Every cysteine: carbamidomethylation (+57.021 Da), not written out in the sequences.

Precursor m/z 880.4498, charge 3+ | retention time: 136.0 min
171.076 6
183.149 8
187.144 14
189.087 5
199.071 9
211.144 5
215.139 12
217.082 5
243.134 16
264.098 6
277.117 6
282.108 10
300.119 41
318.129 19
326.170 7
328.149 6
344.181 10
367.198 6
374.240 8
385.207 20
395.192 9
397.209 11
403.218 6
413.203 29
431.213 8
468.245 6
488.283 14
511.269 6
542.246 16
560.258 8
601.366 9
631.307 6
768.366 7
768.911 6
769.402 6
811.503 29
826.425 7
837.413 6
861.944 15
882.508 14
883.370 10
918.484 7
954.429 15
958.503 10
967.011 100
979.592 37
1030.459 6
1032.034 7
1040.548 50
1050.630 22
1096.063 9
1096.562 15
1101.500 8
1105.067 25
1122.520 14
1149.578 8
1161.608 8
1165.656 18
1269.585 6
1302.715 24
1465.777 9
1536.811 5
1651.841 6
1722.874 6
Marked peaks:
m/z 374.24: y(3)
m/z 488.28: y(4)
m/z 601.37: y(5)
m/z 811.50: y(7)
m/z 979.59: y(9)
m/z 1050.63: y(10)
m/z 1165.66: y(11)
m/z 1302.72: y(12)
m/z 1465.78: y(13)
m/z 1536.81: y(14)
m/z 768.91: y(14)²⁺
m/z 1651.84: y(15)
m/z 826.43: y(15)²⁺
m/z 1722.87: y(16)
m/z 861.94: y(16)²⁺
m/z 918.48: y(17)²⁺
m/z 967.01: y(18)²⁺
m/z 1040.55: y(19)²⁺
m/z 1105.07: y(20)²⁺
m/z 1161.61: y(21)²⁺
m/z 217.08: b(2)
m/z 318.13: b(3)
m/z 431.21: b(4)
m/z 560.26: b(5)
m/z 958.50: y(18)-NH3²⁺
m/z 1032.03: y(19)-NH3²⁺
m/z 1096.06: y(20)-H2O²⁺
m/z 1096.56: y(20)-NH3²⁺
m/z 199.07: b(2)-H2O
m/z 300.12: b(3)-H2O
m/z 413.20: b(4)-H2O
m/z 542.25: b(5)-H2O
m/z 189.09: a(2)
m/z 403.22: a(4)
m/z 183.15: PI-CO internal
m/z 187.14: TL-CO internal
m/z 211.14: PI internal
m/z 215.14: TL internal
m/z 243.13: LE internal
m/z 277.12: EF internal
m/z 326.17: TLE-H2O internal
m/z 344.18: TLE internal
m/z 397.21: PIAD internal
m/z 468.25: PIADA internal
m/z 631.31: PIADAY internal
Match: ESTLEFPIADAYHDAPAPLLNNLK [secure]
Mods: none
Formula: C120H183N29O38
Monoisotopic mass: 2638.3279 Da
Protein: Cytochrome c oxidase subunit I (coxA2, O67937)
Location: 503-526
Protein's organism: Aquifex aeolicus
Observed mass: 2638.328 Da

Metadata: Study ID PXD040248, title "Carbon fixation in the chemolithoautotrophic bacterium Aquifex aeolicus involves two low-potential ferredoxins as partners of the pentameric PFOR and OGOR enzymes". Organism: Aquifex aeolicus. The sample: strain: VF5; material: cells; medium: SME mineral medium with thiosulfate under H2/CO2; time: late exponential phase; extract: total protein extract (5% SDS), S-Trap digestion. The peptides come from proteins digested with trypsin. The spectra come from Q Exactive, and fragmentation was by HCD.